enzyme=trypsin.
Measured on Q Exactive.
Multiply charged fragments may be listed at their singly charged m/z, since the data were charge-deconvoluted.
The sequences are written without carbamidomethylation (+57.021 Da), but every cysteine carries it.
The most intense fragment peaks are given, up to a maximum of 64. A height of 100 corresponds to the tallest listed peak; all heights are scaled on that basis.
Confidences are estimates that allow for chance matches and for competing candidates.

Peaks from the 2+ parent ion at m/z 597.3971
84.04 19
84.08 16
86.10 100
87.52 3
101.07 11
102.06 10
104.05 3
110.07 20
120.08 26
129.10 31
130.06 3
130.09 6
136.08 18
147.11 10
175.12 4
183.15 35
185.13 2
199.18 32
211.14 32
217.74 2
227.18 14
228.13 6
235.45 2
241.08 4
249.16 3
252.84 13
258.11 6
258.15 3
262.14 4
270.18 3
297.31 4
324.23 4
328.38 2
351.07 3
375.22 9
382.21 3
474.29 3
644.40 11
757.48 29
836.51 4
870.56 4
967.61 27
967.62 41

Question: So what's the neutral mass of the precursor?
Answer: With 1.00728 as the proton mass, (m/z − 1.00728) × 2 = 1192.780 Da.

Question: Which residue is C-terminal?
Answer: Lysine (K).

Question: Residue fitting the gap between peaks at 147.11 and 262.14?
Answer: The interval measures 115.03 and matches aspartate (D), residue mass 115.03.

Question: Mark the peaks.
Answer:
y1: 147.11
y2: 262.14
y3: 375.22
y4: 474.29
y6: 644.40
y7: 757.48
y8: 870.56
y9: 967.62
b2: 227.18
b3: 324.23
y1-H2O: 129.10
y1-NH3: 130.09
a2: 199.18
int. LP-CO: 183.15
int. LP: 211.14
int. GIV: 270.18
K-NH3 immonium: 84.08
L/I immonium: 86.10

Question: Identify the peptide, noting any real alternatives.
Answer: ILPLLGIVLDK
P(correct): 0.99